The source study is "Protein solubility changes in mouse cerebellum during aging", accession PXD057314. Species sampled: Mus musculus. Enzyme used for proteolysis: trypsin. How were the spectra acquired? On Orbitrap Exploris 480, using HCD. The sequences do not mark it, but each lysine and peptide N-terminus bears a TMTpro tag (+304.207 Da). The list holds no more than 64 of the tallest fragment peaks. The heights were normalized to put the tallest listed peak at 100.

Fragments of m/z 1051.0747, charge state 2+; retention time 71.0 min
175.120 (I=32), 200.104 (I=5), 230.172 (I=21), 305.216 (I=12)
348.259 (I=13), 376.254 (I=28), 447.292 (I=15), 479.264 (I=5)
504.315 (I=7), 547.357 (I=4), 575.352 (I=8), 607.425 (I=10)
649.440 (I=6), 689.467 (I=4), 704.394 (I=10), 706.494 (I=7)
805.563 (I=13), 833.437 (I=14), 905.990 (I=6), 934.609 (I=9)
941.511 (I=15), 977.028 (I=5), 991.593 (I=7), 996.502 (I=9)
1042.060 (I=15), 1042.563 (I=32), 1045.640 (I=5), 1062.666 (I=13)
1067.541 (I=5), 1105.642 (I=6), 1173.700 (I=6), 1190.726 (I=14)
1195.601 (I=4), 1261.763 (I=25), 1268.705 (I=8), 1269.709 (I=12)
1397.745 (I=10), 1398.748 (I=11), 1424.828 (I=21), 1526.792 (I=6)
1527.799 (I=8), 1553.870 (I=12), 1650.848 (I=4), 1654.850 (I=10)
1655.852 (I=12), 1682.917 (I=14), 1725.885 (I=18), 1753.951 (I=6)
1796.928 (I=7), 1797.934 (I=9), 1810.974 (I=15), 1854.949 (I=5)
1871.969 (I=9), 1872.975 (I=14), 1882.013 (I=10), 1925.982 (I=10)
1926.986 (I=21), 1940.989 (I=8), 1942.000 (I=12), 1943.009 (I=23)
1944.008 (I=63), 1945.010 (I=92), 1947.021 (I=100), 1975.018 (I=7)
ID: AAGAEEYAQQEVVK (prob. 0.90)
PTMs: only the fixed ones
Intensity explained: 25%
Cleavages seen: 10 of 13
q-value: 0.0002
Protein match: 2',3'-cyclic-nucleotide 3'-phosphodiesterase (Cnp, P16330)
Measured neutral mass: 2100.135 Da
Order not shown by the fragments: Q10-V13
Explained peaks:
175.120 (I=32) <unknown>, 200.104 (I=5) <int AGA>, 230.172 (I=21) <unknown>, 305.216 (I=12) <whole tag>
348.259 (I=13) <a1>, 376.254 (I=28) <b1>, 447.292 (I=15) <b2>, 479.264 (I=5) <unknown>
504.315 (I=7) <b3>, 547.357 (I=4) <a4>, 575.352 (I=8) <b4>, 607.425 (I=10) <unknown>
649.440 (I=6) <unknown>, 689.467 (I=4) <unknown>, 704.394 (I=10) <b5>, 706.494 (I=7) <unknown>
805.563 (I=13) <unknown>, 833.437 (I=14) <b6>, 905.990 (I=6) <unknown>, 934.609 (I=9) <unknown>
941.511 (I=15) <unknown>, 977.028 (I=5) <unknown>, 991.593 (I=7) <unknown>, 996.502 (I=9) <b7>
1042.060 (I=15) <parent-18^2>, 1042.563 (I=32) <parent-17^2>, 1045.640 (I=5) <unknown>, 1062.666 (I=13) <unknown>
1067.541 (I=5) <b8>, 1105.642 (I=6) <unknown>, 1173.700 (I=6) <unknown>, 1190.726 (I=14) <unknown>
1195.601 (I=4) <b9>, 1261.763 (I=25) <unknown>, 1268.705 (I=8) <unknown>, 1269.709 (I=12) <unknown>
1397.745 (I=10) <unknown>, 1398.748 (I=11) <unknown>, 1424.828 (I=21) <unknown>, 1526.792 (I=6) <y10>
1527.799 (I=8) <y10 isotope>, 1553.870 (I=12) <unknown>, 1650.848 (I=4) <b13>, 1654.850 (I=10) <y12>
1655.852 (I=12) <y12 isotope>, 1682.917 (I=14) <unknown>, 1725.885 (I=18) <y13>, 1753.951 (I=6) <unknown>
1796.928 (I=7) <unknown>, 1797.934 (I=9) <unknown>, 1810.974 (I=15) <unknown>, 1854.949 (I=5) <unknown>
1871.969 (I=9) <unknown>, 1872.975 (I=14) <unknown>, 1882.013 (I=10) <unknown>, 1925.982 (I=10) <unknown>
1926.986 (I=21) <unknown>, 1940.989 (I=8) <unknown>, 1942.000 (I=12) <unknown>, 1943.009 (I=23) <unknown>
1944.008 (I=63) <unknown>, 1945.010 (I=92) <unknown>, 1947.021 (I=100) <unknown>, 1975.018 (I=7) <unknown>